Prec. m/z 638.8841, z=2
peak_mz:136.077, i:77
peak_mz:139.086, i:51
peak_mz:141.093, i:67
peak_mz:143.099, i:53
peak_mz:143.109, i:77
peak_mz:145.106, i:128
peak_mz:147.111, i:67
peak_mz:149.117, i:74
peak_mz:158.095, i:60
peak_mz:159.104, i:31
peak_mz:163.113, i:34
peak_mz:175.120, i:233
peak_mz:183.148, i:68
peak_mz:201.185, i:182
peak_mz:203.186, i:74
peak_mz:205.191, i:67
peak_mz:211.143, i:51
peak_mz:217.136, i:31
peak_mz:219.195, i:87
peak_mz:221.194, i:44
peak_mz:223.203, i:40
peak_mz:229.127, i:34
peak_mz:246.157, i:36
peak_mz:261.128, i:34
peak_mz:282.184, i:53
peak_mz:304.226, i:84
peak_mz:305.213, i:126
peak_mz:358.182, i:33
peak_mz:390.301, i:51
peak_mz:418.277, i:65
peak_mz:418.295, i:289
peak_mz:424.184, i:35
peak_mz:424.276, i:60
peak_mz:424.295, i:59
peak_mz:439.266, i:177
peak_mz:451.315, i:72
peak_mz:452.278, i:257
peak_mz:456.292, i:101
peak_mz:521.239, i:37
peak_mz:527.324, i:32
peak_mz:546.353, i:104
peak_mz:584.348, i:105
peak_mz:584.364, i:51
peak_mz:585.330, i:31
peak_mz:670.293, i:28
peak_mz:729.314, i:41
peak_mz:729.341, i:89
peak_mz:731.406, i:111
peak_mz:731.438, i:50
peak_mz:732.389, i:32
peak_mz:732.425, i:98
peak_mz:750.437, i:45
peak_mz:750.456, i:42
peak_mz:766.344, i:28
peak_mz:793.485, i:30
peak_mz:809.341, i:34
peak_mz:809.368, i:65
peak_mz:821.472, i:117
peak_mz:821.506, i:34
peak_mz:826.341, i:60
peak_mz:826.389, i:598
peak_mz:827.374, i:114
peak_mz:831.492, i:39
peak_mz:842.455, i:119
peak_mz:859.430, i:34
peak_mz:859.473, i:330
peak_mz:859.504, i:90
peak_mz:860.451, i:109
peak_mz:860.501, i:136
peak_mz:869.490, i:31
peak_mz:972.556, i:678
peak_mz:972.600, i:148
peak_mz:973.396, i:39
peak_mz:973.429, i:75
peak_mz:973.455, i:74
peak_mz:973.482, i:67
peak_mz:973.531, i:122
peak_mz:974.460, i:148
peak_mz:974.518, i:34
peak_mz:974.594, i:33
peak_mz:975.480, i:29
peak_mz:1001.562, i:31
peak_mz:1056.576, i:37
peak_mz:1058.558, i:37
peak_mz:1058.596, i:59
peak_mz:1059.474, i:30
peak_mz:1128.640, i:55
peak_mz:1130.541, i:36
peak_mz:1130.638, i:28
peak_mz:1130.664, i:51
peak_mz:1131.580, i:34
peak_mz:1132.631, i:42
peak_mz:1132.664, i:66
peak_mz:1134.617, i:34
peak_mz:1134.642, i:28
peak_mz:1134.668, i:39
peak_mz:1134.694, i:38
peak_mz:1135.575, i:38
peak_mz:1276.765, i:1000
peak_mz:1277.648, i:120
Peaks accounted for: 175.120 = y1 +R | 246.157 = y2 +A | 456.292 = y4 +PL | 527.324 = y5 +A | 584.348 = y6 +G | 731.406 = y7 +F | 859.473 = y8 +Q | 418.295 = b1 +(itraq8)-I | 546.353 = b2 +Q | 750.437 = b4 +FG | 821.472 = b5 +A | 158.095 = y1-NH3 | 229.127 = y2-NH3 | 439.266 = y4-NH3 | 842.455 = y8-NH3 | 732.425 = b4-H2O | 390.301 = a1 | 793.485 = a5 | 1276.765 = prec | 305.213 = intact tag
Candidates, best first:
1) (itraq8)-IQFGAPLAR (0.99)
Chemical formula: C52[13C]7H97N16[15N]O14; Calculated mass: 1275.7606 Da; Error: -5.4 ppm; Cleavages seen: 7 of 8; From protein: Glutaryl-CoA dehydrogenase, mitochondrial (GCDH, A0ABI8ARR6); Protein positions: 320-328; Protein's organism: Felis catus; Precursor neutral mass: 1275.754 Da; Residues whose order the peaks leave open: P6-L7

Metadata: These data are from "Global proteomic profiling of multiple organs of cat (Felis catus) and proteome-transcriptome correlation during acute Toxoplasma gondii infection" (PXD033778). The biological material was derived from Felis catus. Protein digestion was performed with trypsin. The mass spectrometer used for acquisition was TripleTOF 5600.